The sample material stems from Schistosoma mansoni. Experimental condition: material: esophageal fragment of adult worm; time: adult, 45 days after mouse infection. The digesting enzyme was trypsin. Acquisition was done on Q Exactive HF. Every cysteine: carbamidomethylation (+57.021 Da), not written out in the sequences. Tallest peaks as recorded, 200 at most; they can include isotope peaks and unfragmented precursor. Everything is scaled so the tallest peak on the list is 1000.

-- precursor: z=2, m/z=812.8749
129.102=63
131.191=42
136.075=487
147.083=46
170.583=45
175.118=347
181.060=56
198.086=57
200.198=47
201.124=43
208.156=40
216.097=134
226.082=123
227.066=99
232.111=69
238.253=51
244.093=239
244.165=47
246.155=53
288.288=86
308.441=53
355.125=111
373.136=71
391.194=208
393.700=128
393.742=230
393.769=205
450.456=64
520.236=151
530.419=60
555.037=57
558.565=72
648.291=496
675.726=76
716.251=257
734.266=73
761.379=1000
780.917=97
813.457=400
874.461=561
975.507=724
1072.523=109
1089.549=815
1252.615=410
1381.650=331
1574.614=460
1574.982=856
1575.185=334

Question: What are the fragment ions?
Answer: immonium Y = 136.075; y1 = 175.118; a2 = 216.097; b2-H2O = 226.082; b2-NH3 = 227.066; b2 = 244.093; b3-H2O = 355.125; b3 = 373.136; y3 = 391.194; y4 = 520.236; y5 = 648.291; b6-NH3 = 734.266; y6 = 761.379; y7 = 874.461; y8 = 975.507; y9-NH3 = 1072.523; y9 = 1089.549; y10 = 1252.615; y11 = 1381.650

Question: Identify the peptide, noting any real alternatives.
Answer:
- QDEYNTLLQESER, 99%

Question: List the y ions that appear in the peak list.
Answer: y1, y3, y4, y5, y6, y7, y8, y9, y10 and y11.

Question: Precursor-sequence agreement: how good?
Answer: The calculated m/z is 812.8761, so the error is -1.5 ppm.

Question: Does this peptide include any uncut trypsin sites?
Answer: No missed cleavages.